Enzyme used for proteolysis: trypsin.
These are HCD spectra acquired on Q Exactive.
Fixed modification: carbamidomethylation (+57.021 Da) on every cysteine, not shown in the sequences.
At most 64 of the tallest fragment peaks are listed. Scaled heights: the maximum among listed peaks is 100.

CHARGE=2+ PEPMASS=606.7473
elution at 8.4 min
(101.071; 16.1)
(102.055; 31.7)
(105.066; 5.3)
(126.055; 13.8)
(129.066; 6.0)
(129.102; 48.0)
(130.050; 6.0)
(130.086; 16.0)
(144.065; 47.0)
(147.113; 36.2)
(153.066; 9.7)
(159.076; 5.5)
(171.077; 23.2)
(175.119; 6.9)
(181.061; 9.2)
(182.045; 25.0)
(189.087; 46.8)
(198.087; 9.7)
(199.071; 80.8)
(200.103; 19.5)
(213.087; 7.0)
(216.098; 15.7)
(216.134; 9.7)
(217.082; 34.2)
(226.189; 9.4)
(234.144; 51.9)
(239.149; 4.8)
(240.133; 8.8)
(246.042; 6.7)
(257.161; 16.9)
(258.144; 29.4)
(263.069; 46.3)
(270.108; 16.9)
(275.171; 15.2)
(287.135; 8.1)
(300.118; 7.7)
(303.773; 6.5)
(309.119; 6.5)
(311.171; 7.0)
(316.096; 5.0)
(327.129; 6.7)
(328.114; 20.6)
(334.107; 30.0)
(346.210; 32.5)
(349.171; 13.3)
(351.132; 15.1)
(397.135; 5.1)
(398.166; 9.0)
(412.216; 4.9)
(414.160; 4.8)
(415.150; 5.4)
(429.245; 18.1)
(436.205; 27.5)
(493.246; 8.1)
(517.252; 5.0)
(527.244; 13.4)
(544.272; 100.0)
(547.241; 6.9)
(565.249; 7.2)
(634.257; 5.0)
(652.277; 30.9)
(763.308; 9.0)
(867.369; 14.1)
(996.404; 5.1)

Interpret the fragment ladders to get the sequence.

Precursor m/z = 606.7473, charge = 2+, neutral mass = 1211.480 Da.

Beginning at water plus a proton (19.018), read the y ions from the C-terminus:
y1 147.113: +128.095 = K
y2 234.144: +87.031 = S
y3 349.171: +115.027 = D
y4 436.205: +87.034 = S
y5 565.249: +129.044 = E
y6 652.277: +87.028 = S
y8 867.369: +215.092 = possibly N + T, or Q + S
y9 996.404: +129.035 = E
Subtract the last y ion from the whole peptide (MH+): 216.08 = possibly D + T, or E + S

Result: (216.08 Da)E(215.092 Da)SESDSK, incomplete where a mass is shown.

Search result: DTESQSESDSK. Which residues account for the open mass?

DT weighs 216.075, for the gap of 216.08.
SQ weighs 215.091, for the gap of 215.092.
Total: 1211.479 Da calculated, 1211.480 Da from the precursor.

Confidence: high, 99%
Assignments: Imm-Q 101.071; Imm-E 102.055; y1-H2O 129.102; y1-NH3 130.086; y1 147.113; a2 189.087; b2-H2O 199.071; y2-H2O 216.134; b2 217.082; y2 234.144; b3-H2O 328.114; y3 349.171; b4-H2O 415.150; y4 436.205; y5-H2O 547.241; y5 565.249; y6 652.277; y7-NH3 763.308; y8 867.369; y9 996.404